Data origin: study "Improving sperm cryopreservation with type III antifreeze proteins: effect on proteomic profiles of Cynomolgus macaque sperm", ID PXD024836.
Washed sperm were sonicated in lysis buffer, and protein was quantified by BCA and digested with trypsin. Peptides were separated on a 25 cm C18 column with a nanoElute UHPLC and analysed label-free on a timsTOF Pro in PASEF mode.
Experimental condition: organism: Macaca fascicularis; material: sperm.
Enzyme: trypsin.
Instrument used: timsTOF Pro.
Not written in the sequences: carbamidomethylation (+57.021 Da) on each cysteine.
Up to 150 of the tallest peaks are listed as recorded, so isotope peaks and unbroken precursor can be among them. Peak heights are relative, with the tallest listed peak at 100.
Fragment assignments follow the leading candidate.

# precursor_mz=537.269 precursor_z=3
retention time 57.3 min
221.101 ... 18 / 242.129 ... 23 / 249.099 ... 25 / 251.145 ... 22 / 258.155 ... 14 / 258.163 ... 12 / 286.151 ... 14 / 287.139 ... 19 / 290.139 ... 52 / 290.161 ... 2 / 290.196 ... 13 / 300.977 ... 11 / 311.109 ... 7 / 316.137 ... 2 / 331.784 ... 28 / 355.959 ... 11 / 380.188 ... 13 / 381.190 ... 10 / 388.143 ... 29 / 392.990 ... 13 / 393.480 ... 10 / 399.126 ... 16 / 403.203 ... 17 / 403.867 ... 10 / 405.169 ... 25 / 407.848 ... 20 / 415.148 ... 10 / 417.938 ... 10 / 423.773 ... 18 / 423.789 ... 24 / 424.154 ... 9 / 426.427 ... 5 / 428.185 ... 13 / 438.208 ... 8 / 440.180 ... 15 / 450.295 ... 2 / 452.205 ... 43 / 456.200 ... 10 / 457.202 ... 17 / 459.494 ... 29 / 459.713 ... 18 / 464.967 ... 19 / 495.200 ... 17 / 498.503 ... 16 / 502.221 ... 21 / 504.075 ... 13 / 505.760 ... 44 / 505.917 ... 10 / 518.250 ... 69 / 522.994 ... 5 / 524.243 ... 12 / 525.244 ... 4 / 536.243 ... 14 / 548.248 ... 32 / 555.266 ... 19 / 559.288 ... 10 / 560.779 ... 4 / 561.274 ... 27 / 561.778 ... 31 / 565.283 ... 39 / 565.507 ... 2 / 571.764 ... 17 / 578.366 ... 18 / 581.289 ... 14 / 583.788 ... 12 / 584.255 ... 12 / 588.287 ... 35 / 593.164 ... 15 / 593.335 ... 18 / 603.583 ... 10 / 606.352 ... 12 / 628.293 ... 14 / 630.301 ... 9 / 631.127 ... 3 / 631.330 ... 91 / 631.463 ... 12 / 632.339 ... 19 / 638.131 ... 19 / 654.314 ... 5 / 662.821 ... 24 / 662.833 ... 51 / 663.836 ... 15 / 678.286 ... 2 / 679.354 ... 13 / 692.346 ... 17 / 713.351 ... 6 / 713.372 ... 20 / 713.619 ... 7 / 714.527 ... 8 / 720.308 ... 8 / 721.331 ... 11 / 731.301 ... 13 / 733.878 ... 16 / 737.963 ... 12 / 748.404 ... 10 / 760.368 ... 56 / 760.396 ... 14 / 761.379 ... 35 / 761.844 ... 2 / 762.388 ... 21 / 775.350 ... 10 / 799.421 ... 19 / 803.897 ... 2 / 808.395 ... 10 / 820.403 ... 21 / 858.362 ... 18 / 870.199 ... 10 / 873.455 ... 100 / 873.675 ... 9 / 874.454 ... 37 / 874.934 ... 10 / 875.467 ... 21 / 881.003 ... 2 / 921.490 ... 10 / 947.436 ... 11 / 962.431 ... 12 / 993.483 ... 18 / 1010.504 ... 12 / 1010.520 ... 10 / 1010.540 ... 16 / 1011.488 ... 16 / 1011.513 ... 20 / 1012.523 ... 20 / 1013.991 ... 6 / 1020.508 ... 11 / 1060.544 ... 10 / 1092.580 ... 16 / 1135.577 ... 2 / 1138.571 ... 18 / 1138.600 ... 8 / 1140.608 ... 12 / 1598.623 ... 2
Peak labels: 258.163 a2, 286.151 b2, 290.139 y2, 380.188 int. HLE, 388.143 y3-NH3, 405.169 y3, 505.760 y8++, 518.250 y4, 560.779 y9-H2O++, 561.274 y9-NH3++, 561.778 y9-NH3++ 13C, 565.283 int. WQHL, 631.330 y5, 632.339 y5 13C, 654.314 y10-NH3++, 662.833 y10++, 720.308 b5-NH3, 760.368 y6, 873.455 y7, 874.454 y7 13C, 962.431 b7-NH3, 993.483 y8-NH3, 1010.520 y8, 1138.571 y9
Rank 1: WVWQHLELIDDR
Confidence: very high, 99%
Modifications: none
Molecular formula: C75H108N20O20
Calculated mass: 1608.8049 Da
Bond coverage: 9 of 11
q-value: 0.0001
Precursor neutral mass: 1608.785 Da
Stretches of unproven order: W1-V2, D11-R12